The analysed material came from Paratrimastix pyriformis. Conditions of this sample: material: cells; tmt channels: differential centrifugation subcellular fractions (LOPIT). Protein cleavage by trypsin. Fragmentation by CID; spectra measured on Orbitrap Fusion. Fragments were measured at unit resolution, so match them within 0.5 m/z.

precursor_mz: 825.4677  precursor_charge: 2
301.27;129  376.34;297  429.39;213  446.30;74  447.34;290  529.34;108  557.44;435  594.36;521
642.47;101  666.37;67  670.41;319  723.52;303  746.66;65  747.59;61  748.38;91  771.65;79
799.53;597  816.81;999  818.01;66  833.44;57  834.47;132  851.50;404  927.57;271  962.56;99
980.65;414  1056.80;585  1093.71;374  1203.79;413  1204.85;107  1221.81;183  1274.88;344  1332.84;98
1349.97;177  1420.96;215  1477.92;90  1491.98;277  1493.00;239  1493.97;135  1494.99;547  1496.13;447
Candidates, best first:
* (tmt)-AQQLEQEFAK(tmt): confident, 99%
PTMs: a TMT 6/10/11-plex tag on the N-terminus and a TMT 6/10/11-plex tag on K10 | Elemental formula: C68[13C]8H122N16[15N]2O22 | Calculated monoisotopic mass: 1648.9190 Da | Matched intensity: 78% | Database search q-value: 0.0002 | From protein: Defective in cullin neddylation protein (PAPYR_403, A0ABQ8UZF0) | Precursor neutral mass: 1648.921 Da
Annotated peaks: 301.27 b1, 376.34 y1, 429.39 b2, 447.34 y2, 529.34 a3, 557.44 b3, 594.36 y3, 642.47 a4, 666.37 y9-H2O^2, 670.41 b4, 723.52 y4, 771.65 a5, 799.53 b5, 816.81 parent-H2O^2, 833.44 y5-H2O, 834.47 y5-NH3, 851.50 y5, 927.57 b6, 962.56 y6-H2O, 980.65 y6, 1056.80 b7, 1093.71 y7, 1203.79 b8, 1204.85 b8+i, 1221.81 y8, 1274.88 b9, 1332.84 y9-NH3, 1349.97 y9